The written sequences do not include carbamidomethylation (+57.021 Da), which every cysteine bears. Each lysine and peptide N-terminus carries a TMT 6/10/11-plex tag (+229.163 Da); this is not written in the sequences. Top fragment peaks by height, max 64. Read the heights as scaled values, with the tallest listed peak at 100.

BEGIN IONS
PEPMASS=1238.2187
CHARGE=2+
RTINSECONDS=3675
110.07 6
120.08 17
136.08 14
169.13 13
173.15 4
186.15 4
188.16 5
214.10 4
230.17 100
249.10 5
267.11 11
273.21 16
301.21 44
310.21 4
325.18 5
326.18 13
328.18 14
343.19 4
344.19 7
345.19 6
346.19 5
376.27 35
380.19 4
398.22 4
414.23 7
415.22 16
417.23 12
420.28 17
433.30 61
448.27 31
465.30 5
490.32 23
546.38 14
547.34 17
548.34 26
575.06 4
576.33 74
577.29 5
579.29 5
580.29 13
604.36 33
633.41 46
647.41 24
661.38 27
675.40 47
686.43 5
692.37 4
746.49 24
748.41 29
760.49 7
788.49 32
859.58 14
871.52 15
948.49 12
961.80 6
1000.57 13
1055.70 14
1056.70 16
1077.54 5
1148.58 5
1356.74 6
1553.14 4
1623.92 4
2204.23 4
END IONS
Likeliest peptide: AFQVLM[+15.9949]ELENPVLISLGK
Confidence: 0.99
Runners-up: none found
Calculated monoisotopic mass: 2474.4224 Da; Error: +0.2 ppm
Peak labels: 120.08 (F immonium) | 230.17 (tag ion) | 273.21 (a(1)+) | 301.21 (b(1)+) | 310.21 (PVL internal) | 376.27 (y(1)+) | 420.28 (a(2)+) | 433.30 (y(2)+) | 448.27 (b(2)+) | 546.38 (y(3)+) | 548.34 (a(3)+) | 576.33 (b(3)+) | 633.41 (y(4)+) | 647.41 (a(4)+) | 675.40 (b(4)+) | 746.49 (y(5)+) | 760.49 (a(5)+) | 788.49 (b(5)+) | 859.58 (y(6)+) | 871.52 (b(6)-CH4SO+) | 1000.57 (b(7)-CH4SO+) | 1055.70 (y(8)+) | 1056.70 (y(8)+ M+1) | 1356.74 (b(10)-CH4SO+)

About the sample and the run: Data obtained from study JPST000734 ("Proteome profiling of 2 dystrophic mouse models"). The sample was taken from Mus musculus. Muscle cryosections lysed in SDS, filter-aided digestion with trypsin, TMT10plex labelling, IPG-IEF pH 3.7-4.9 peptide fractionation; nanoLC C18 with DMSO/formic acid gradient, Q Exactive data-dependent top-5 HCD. Recorded for this sample: strain: C57BL/6 background; material: tibialis anterior muscle; health: mixed: healthy and Duchenne muscular dystrophy models; multiplexed genotypes: wild type, mdx, mdx52 (3 mice each); fraction: IEF fraction 57. Protein digestion was performed with trypsin. Peptides were fragmented with HCD and the spectra were recorded on Q Exactive.